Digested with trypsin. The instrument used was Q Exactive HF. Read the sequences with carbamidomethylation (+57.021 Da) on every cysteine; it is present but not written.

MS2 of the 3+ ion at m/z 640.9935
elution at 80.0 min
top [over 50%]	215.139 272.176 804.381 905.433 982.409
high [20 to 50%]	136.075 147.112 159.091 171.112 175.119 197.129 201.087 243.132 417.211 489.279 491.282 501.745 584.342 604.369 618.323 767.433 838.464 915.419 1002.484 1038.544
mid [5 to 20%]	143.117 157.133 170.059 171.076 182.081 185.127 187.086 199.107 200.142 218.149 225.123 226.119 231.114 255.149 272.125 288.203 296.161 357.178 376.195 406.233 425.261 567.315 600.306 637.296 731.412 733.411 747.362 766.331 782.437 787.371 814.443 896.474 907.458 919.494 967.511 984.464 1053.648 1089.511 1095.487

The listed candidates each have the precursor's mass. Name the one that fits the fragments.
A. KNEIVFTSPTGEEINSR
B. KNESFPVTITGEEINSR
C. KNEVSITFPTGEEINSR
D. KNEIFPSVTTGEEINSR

Select A (KNEIVFTSPTGEEINSR). Matched b and y ions: 13 for A, 7 for B, 10 for C and 7 for D.

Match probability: 0.99
Identified fragments: 175.119 is y_1, 376.195 is y_3, 489.279 is y_4, 618.323 is y_5, 747.362 is y_6, 804.381 is y_7, 905.433 is y_8, 1002.484 is y_9, 501.745 is y_9²⁺, 1089.511 is y_10, 584.342 is b_5, 731.412 is b_6, 919.494 is b_8, 600.306 is y_5-H2O, 787.371 is y_7-NH3, 984.464 is y_9-H2O, 226.119 is b_2-NH3, 567.315 is b_5-NH3, 814.443 is b_7-H2O, 357.178 is internal-NEI